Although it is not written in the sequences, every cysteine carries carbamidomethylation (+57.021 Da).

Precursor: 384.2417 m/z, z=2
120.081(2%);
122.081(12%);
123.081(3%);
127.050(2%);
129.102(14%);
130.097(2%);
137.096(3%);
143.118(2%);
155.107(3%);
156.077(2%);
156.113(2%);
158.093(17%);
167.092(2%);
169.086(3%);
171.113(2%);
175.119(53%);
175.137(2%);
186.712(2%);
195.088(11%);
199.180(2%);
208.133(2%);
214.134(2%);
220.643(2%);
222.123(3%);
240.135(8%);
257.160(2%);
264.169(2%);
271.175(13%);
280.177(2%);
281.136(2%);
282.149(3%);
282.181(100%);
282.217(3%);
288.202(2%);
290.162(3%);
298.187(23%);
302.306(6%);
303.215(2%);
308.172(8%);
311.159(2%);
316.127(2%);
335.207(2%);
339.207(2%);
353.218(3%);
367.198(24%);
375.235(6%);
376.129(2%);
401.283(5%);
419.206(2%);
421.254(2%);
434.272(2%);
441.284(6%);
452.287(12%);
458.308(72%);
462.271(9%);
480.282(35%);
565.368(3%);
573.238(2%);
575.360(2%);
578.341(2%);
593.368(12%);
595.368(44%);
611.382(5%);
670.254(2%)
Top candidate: [Gln->pyro-Glu]-QVVGLIR (0.85)
Modified residues: cyclisation to pyroglutamate on the N-terminus | Molecular formula: C35H62N10O9 | Matched intensity: 64% | Backbone bonds with an ion: 4 of 6 | From protein: SH3 and multiple ankyrin repeat domains protein 3 (Shank3, Q4ACU6) | Precursor neutral mass: 766.469 Da | Residues the ladder does not order: Q1-V3
Matched peaks: 175.119 (y1+), 288.202 (y2+), 401.283 (y3+), 458.308 (y4+), 367.198 (b4+), 480.282 (b5+), 593.368 (b6+), 158.093 (y1-NH3+), 271.175 (y2-NH3+), 441.284 (y4-NH3+), 462.271 (b5-H2O+), 575.360 (b6-H2O+), 282.181 (a3+), 452.287 (a5+), 565.368 (a6+), 375.235 (p-H2O++), 143.118 (GL-CO internal), 171.113 (GL internal)

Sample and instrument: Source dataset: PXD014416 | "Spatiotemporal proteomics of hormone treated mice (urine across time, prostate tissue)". The sample under study is from Mus musculus. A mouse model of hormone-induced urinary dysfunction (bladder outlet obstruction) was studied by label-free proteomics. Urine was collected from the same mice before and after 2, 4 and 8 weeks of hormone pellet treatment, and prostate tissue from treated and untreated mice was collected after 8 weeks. Recorded for this sample: material: urine; treatment: untreated (before hormone pellet); time: 0 weeks. Digestion was done with trypsin. Instrument: Q Exactive, HCD.